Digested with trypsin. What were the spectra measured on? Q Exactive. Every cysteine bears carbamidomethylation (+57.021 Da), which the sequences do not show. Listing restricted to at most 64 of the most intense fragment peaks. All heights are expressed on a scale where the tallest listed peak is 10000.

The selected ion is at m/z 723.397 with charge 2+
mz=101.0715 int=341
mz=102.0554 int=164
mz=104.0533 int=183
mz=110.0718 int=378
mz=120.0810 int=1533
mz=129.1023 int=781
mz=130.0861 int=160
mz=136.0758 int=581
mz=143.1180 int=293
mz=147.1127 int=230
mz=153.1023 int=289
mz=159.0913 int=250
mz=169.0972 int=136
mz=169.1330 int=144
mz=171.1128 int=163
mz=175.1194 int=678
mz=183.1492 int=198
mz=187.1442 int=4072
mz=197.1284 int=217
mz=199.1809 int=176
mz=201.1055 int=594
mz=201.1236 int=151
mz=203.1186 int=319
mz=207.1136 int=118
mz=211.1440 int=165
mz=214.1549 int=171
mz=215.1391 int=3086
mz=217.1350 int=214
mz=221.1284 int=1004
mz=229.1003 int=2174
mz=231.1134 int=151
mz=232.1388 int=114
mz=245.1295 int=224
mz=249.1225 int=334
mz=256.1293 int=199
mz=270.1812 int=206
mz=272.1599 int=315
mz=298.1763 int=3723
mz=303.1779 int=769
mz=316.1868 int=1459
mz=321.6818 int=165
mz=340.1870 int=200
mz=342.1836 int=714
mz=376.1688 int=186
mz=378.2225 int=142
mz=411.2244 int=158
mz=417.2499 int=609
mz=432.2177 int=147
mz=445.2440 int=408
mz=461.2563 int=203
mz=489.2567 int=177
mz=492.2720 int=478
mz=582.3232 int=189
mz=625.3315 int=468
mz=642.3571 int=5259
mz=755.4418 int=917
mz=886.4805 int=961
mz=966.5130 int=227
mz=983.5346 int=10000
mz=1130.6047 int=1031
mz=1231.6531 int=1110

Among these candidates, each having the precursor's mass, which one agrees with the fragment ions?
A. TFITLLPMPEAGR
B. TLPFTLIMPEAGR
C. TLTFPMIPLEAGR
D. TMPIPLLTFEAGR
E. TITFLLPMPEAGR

Best fit: C
b and y ion matches: 7 for A, 7 for B, 15 for C, 4 for D and 10 for E.

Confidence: 0.99
What each peak is:
102.06 → E immonium
104.05 → M immonium
120.08 → F immonium
175.12 → y1
183.15 → IP-28 internal
187.14 → a2
197.13 → b2-18
201.11 → PM-28 internal
211.14 → IP internal
215.14 → b2
217.14 → FP-28 internal
221.13 → TF-28 internal
229.10 → PM internal
231.11 → TF-18 internal
232.14 → y2
245.13 → FP internal
249.12 → TF internal
298.18 → b3-18
303.18 → y3
316.19 → b3
321.68 → y6^2
340.19 → PLE internal
342.18 → PMI internal
376.17 → FPM internal
378.22 → y7^2
411.22 → PLEA internal
432.22 → y4
445.24 → b4-18
489.26 → FPMI internal
492.27 → y9^2
625.33 → y6-17
642.36 → y6
755.44 → y7
886.48 → y8
966.51 → y9-17
983.53 → y9
1130.60 → y10
1231.65 → y11